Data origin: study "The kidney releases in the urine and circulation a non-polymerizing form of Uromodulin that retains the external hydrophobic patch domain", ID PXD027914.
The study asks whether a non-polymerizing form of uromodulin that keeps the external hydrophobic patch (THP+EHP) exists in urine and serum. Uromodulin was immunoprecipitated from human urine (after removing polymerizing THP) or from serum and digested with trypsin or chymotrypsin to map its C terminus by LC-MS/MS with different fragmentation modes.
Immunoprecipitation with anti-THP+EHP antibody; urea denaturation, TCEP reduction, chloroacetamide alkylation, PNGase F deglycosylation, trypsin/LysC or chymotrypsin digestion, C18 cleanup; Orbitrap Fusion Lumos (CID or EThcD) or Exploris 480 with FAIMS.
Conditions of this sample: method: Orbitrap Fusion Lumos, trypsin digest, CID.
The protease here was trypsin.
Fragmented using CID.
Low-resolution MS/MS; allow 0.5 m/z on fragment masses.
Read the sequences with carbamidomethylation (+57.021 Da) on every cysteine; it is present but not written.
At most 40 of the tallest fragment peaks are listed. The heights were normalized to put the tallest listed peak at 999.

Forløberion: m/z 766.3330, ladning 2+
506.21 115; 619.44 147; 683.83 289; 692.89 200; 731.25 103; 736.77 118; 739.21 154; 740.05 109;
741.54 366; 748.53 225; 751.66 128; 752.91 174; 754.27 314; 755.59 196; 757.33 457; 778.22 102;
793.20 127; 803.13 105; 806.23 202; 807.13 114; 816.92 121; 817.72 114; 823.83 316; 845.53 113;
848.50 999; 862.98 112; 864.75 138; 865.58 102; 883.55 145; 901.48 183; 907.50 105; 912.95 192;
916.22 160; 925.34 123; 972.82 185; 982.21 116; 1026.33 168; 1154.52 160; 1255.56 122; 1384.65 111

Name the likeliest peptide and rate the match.
DAEEWFFTKTEE
Conf.: 0.99

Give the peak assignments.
{"y4": 506.21, "b11^2+": 692.89, "y6": 754.27, "prec-18^2+": 757.33, "b6": 778.22, "y7": 901.48, "b7": 925.34, "b8": 1026.33, "b9": 1154.52, "b10": 1255.56, "b11": 1384.65}